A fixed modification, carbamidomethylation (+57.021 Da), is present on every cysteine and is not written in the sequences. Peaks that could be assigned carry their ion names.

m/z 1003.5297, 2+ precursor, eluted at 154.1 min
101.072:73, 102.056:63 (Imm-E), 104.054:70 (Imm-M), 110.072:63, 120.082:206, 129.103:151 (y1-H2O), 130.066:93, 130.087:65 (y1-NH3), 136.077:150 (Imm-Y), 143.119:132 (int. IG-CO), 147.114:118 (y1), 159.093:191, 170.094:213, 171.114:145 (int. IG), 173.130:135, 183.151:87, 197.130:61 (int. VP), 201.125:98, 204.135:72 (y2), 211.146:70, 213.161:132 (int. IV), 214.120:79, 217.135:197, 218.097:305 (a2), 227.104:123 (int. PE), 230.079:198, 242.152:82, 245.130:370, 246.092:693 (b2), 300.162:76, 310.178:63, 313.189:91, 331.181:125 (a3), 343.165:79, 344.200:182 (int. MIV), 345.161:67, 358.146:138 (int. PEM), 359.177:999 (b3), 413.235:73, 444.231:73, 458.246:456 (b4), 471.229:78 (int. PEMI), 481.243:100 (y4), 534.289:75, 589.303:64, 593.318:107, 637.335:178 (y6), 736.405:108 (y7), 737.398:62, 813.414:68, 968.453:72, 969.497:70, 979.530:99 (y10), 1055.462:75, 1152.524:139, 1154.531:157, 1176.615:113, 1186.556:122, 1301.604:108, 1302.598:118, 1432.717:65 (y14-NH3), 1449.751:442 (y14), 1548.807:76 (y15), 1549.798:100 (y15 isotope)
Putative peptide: NMIVVPEMIGSVVGVYNGK - 99%
PTMs: none
Monoisotopic mass: 2005.0377 Da
Precursor mass error: +3.6 ppm
Backbone bonds with an ion: 10 of 18
Protein match: Small ribosomal subunit protein uS19 (RPS15, A0A1D8PK22)
Position in protein: 82-100
Residues the ladder does not order: N1-M2, P6-I9, G10-V12, G14-V15, Y16-N17

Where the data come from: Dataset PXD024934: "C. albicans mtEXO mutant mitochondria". The specimen is from Candida albicans. Proteins were cut into peptides with trypsin. Recorded with HCD fragmentation (instrument: LTQ Orbitrap Elite).